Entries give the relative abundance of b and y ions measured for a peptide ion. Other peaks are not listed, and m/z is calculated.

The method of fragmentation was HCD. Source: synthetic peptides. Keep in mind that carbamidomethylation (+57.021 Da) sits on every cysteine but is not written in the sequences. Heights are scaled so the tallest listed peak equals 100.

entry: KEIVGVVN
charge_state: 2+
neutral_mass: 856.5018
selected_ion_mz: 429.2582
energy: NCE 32
x: [133.061, 232.129, 258.145, 371.229, 470.297, 527.319, 626.387, 725.456]
ab: [100, 20, 9, 11, 12, 22, 46, 9]
annotation: ["y1", "y2", "b2", "b3", "b4", "b5", "b6", "b7"]

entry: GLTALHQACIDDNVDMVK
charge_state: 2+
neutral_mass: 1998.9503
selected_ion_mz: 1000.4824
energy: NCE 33
x: [147.113, 246.181, 272.160, 343.198, 377.222, 456.282, 492.249, 590.793, 591.317, 593.341, 705.360, 721.399, 754.862, 772.845, 792.436, 812.375, 820.387, 829.387, 915.430, 935.414, 952.467, 1048.498, 1065.551, 1180.578, 1208.529, 1279.566, 1295.605, 1407.624, 1409.648, 1508.716, 1544.683, 1623.743, 1754.784]
ab: [73, 58, 51, 64, 69, 28, 64, 14, 14, 90, 50, 83, 18, 65, 52, 39, 36, 16, 20, 28, 40, 21, 31, 16, 24, 100, 33, 45, 16, 17, 49, 20, 19]
annotation: ["y1", "y2", "b3", "b4", "y3", "b5", "y4", "b11^2", "y5", "b6", "y6", "b7", "b14^2", "y13^2", "b8", "b15^2", "y7", "y14^2", "y16^2", "y8", "b9", "y9", "b10", "b11", "y10", "y11", "b12", "y12", "b13", "b14", "y13", "b15", "b16"]

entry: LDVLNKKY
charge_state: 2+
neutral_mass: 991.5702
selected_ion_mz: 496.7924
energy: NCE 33
x: [182.081, 229.118, 310.176, 328.187, 333.203, 342.208, 382.737, 406.255, 438.271, 440.250, 441.271, 552.314, 555.314, 665.398, 683.409, 764.466, 811.504, 879.493]
ab: [48, 100, 63, 59, 11, 1, 55, 3, 33, 38, 8, 54, 2, 68, 11, 45, 5, 51]
annotation: ["y1", "b2", "y2", "b3", "y5^2", "b6^2", "y6^2", "b7^2", "y3", "y7^2", "b4", "y4", "b5", "y5", "b6", "y6", "b7", "y7"]

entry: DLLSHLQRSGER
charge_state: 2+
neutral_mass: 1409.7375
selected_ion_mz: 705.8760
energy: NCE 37
x: [175.119, 229.118, 304.162, 342.202, 361.183, 429.234, 448.215, 491.762, 535.279, 554.299, 566.293, 591.821, 604.316, 648.363, 679.377, 732.375, 807.436, 845.459, 963.537, 982.518, 1069.550, 1236.633]
ab: [90, 53, 3, 13, 7, 4, 21, 13, 16, 2, 11, 14, 3, 100, 10, 3, 5, 4, 4, 3, 5, 10]
annotation: ["y1", "b2", "y2", "b3", "y3", "b4", "y4", "y8^2", "y9^2", "b10^2", "b5", "y10^2", "y5", "y11^2", "b6", "y6", "b7", "y7", "b8", "y8", "y9", "b11"]

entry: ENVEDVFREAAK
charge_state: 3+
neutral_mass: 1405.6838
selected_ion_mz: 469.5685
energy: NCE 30
x: [147.113, 218.150, 244.093, 287.669, 289.187, 361.203, 410.737, 418.230, 468.251, 532.772, 574.331, 582.306, 639.328, 721.399, 820.468, 935.495, 1064.537]
ab: [20, 8, 9, 1, 6, 13, 30, 4, 85, 100, 5, 43, 9, 15, 5, 9, 5]
annotation: ["y1", "y2", "b2", "y5^2", "y3", "y6^2", "y7^2", "y4", "y8^2", "y9^2", "y5", "y10^2", "y11^2", "y6", "y7", "y8", "y9"]

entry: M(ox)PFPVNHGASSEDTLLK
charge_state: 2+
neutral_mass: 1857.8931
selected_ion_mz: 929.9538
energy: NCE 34
x: [147.113, 245.095, 260.197, 373.281, 392.164, 474.329, 589.356, 636.315, 693.293, 702.328, 718.398, 734.376, 743.817, 805.430, 807.910, 856.436, 892.462, 963.499, 1020.521, 1157.580, 1271.623, 1467.744]
ab: [77, 80, 89, 21, 95, 45, 7, 9, 30, 7, 5, 100, 20, 9, 23, 18, 20, 11, 61, 48, 29, 71]
annotation: ["y1", "b2", "y2", "y3", "b3", "y4", "y5", "y12^2", "b13^2", "b6", "y6", "y14^2", "b14^2", "y7", "y15^2", "y16^2", "y8", "y9", "y10", "y11", "y12", "y14"]

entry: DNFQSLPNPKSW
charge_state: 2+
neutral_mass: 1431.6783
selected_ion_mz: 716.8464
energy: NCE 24
x: [205.097, 230.077, 292.129, 377.146, 420.224, 505.204, 517.277, 528.777, 592.236, 602.311, 614.801, 631.320, 705.320, 728.373, 841.457, 916.416, 928.489, 1056.547, 1141.564, 1203.616, 1228.596]
ab: [6, 29, 15, 16, 4, 9, 48, 2, 11, 11, 1, 5, 12, 100, 14, 4, 33, 14, 1, 5, 3]
annotation: ["y1", "b2", "y2", "b3", "y3", "b4", "y4", "y9^2", "b5", "y10^2", "b11^2", "y5", "b6", "y6", "y7", "b8", "y8", "y9", "b10", "y10", "b11"]

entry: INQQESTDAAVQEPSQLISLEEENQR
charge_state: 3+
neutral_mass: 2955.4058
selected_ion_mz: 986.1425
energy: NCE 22
x: [417.220, 546.263, 613.294, 675.306, 771.892, 804.348, 836.413, 900.442, 917.432, 949.976, 985.495, 987.438, 1004.464, 1058.475, 1117.548, 1157.543, 1230.632, 1285.602, 1414.645, 1542.776]
ab: [20, 10, 20, 30, 90, 40, 30, 40, 30, 20, 20, 20, 100, 50, 40, 40, 10, 20, 30, 30]
annotation: ["y3", "y4", "b5", "y5", "y13^2", "y6", "y14^2", "y15^2", "y7", "y16^2", "y17^2", "b9", "y8", "b10", "y9", "b11", "y10", "b12", "b13", "y13"]

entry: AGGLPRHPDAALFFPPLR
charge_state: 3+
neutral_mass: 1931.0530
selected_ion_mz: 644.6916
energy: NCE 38
x: [129.066, 175.119, 186.087, 193.132, 241.658, 288.203, 299.171, 345.196, 385.256, 451.236, 482.309, 486.754, 522.273, 552.325, 578.815, 629.377, 689.384, 776.445, 817.452, 889.529, 901.464, 931.015, 960.567, 972.501, 1031.604, 1043.538, 1146.631, 1156.622, 1243.683]
ab: [8, 37, 16, 1, 16, 3, 7, 3, 24, 80, 100, 69, 57, 22, 9, 58, 41, 64, 21, 25, 13, 2, 9, 5, 13, 14, 2, 9, 5]
annotation: ["b2", "y1", "b3", "y3^2", "y4^2", "y2", "b4", "b7^2", "y3", "b9^2", "y4", "b10^2", "b11^2", "b6", "b12^2", "y5", "b7", "y6", "y14^2", "y7", "b9", "y17^2", "y8", "b10", "y9", "b11", "y10", "b12", "y11"]

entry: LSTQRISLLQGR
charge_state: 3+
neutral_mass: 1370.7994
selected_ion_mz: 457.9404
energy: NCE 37
x: [175.119, 201.123, 232.140, 360.199, 471.796, 473.283, 535.825, 586.349, 629.865, 673.399, 786.483, 899.531]
ab: [30, 16, 9, 18, 6, 15, 13, 64, 100, 29, 22, 6]
annotation: ["y1", "b2", "y2", "y3", "y8^2", "y4", "y9^2", "y10^2", "y11^2", "y6", "y7", "b8"]

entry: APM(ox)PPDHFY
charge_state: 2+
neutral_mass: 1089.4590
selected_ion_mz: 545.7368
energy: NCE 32
x: [169.097, 182.081, 316.133, 329.150, 381.666, 388.174, 455.200, 461.692, 466.208, 510.218, 581.235, 625.265, 678.288, 762.324, 775.341, 922.376]
ab: [7, 5, 5, 11, 8, 6, 2, 3, 7, 18, 2, 5, 14, 8, 100, 12]
annotation: ["b2", "y1", "b3", "y2", "b7^2", "y6^2", "b8^2", "y7^2", "y3", "y8^2", "y4", "b6", "y5", "b7", "y6", "y7"]

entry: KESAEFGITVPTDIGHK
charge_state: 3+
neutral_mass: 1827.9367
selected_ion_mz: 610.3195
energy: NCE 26
x: [147.113, 284.172, 341.193, 375.177, 384.206, 431.719, 433.740, 454.277, 482.243, 484.264, 531.777, 545.257, 569.304, 670.352, 692.325, 749.346, 767.405, 862.430, 866.473, 963.478, 967.521, 1062.547]
ab: [1, 1, 3, 2, 50, 2, 5, 4, 15, 1, 1, 4, 3, 5, 3, 17, 100, 14, 7, 18, 10, 8]
annotation: ["y1", "y2", "y3", "b7^2", "y7^2", "b8^2", "y8^2", "y4", "b9^2", "y9^2", "b10^2", "b5", "y5", "y6", "b6", "b7", "y7", "b8", "y8", "b9", "y9", "b10"]